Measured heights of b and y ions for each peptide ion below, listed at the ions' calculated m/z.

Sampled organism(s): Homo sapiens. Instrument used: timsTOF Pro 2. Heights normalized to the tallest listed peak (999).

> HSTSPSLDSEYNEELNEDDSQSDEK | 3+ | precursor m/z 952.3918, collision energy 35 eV
276.155  289 = y2
326.146  348 = b3
391.182  592 = y3
413.178  333 = b4
413.190  303 = b8 2+
478.214  392 = y4
510.231  266 = b5
521.228  562 = b10 2+
526.704  437 = y9 2+
583.726  326 = y10 2+
597.263  185 = b6
602.759  74 = b11 2+
606.273  74 = y5
640.268  318 = y11 2+
659.781  422 = b12 2+
693.305  377 = y6
704.789  303 = y12 2+
710.347  155 = b7
724.302  340 = b13 2+
769.310  274 = y13 2+
788.824  999 = b14 2+
808.332  303 = y7
825.374  296 = b8
826.332  281 = y14 2+
845.366  533 = b15 2+
902.387  681 = b16 2+
907.864  370 = y15 2+
912.406  81 = b9
923.359  326 = y8
966.908  244 = b17 2+
972.385  370 = y16 2+
1015.901  215 = y17 2+
1041.448  74 = b10
1052.401  74 = y9
1073.414  89 = y18 2+
1081.935  363 = b19 2+
1125.451  333 = b20 2+
1166.444  422 = y10
1189.481  377 = b21 2+
1204.512  81 = b11
1221.999  318 = y21 2+
1279.528  377 = y11
1290.510  170 = b23 2+
1408.571  81 = y12
1447.597  96 = b13

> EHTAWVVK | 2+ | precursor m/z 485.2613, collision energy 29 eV
246.181  189 = y2
345.250  886 = y3
368.156  434 = b3
531.329  452 = y4
625.273  565 = b5
703.414  189 = y6
724.341  999 = b6

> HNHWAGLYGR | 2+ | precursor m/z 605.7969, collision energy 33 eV
232.140  612 = y2
252.109  999 = b2
389.168  233 = b3
395.204  439 = y3
565.309  396 = y5
575.247  267 = b4
636.346  680 = y6
646.284  190 = b5
822.426  388 = y7
959.485  413 = y8
1036.475  181 = b9
1073.528  413 = y9

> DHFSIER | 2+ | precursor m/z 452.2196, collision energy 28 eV
253.093  405 = b2
304.162  151 = y2
400.162  394 = b3
417.246  140 = y3
487.194  135 = b4
504.278  648 = y4
600.278  54 = b5
651.346  999 = y5

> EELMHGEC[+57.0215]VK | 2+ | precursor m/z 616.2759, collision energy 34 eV
246.181  999 = y2
259.092  689 = b2
372.177  190 = b3
406.212  982 = y3
503.217  792 = b4
592.276  879 = y5
729.335  879 = y6
826.340  207 = b7
860.375  362 = y7
973.459  482 = y8
986.371  396 = b8
1085.439  379 = b9

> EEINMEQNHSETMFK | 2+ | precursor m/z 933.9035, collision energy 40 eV
259.092  999 = b2
294.181  352 = y2
425.222  261 = y3
486.219  284 = b4
526.269  238 = y4
617.260  420 = b5
655.312  136 = y5
742.344  125 = y6
746.303  227 = b6
988.404  363 = b8
993.446  500 = y8
1250.547  114 = y10